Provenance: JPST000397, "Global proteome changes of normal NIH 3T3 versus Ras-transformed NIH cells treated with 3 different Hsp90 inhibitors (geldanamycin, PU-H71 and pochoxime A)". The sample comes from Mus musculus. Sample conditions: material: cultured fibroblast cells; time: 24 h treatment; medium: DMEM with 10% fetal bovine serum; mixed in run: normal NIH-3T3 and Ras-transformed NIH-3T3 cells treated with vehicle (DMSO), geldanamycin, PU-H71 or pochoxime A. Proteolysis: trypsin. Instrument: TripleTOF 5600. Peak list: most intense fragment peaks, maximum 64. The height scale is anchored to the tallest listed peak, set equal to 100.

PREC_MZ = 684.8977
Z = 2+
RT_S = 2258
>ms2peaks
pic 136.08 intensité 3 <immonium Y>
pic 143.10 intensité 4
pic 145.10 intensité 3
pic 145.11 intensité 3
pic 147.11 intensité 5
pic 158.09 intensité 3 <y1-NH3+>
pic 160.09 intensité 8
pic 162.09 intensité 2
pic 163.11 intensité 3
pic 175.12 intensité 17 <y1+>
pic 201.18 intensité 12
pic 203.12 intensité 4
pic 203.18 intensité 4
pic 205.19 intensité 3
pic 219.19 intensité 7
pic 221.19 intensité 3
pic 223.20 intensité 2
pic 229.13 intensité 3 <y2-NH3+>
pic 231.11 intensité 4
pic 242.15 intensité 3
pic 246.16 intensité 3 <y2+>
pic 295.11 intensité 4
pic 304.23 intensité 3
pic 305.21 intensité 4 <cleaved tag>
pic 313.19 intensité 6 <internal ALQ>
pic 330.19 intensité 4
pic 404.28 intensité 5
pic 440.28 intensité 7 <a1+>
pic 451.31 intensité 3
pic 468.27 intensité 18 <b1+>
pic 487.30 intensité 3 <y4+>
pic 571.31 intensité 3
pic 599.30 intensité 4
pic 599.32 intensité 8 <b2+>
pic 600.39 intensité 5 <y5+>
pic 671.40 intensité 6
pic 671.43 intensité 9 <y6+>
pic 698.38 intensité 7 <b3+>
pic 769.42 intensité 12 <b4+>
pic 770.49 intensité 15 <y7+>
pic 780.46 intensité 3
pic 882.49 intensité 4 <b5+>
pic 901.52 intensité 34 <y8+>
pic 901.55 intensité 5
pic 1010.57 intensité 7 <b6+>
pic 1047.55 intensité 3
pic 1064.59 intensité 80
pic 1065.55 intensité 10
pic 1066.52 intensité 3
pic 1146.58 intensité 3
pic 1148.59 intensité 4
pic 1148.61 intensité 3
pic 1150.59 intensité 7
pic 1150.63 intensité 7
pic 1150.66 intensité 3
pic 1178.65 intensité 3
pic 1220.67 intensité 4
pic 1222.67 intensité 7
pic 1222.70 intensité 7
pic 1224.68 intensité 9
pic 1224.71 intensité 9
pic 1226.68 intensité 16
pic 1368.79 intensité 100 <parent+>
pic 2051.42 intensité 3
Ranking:
  (+304.21)-YMVALQIAR (almost certain)
Modifications: an iTRAQ 8-plex tag on the N-terminus | Formula: C55[13C]7H105N16[15N]O15S | Intensity explained: 48% | From protein: Transcription elongation factor SPT6 (Supt6h, Q62383) | Organism: Mus musculus | Measured neutral mass: 1367.781 Da | Order not fixed by the main ion series: none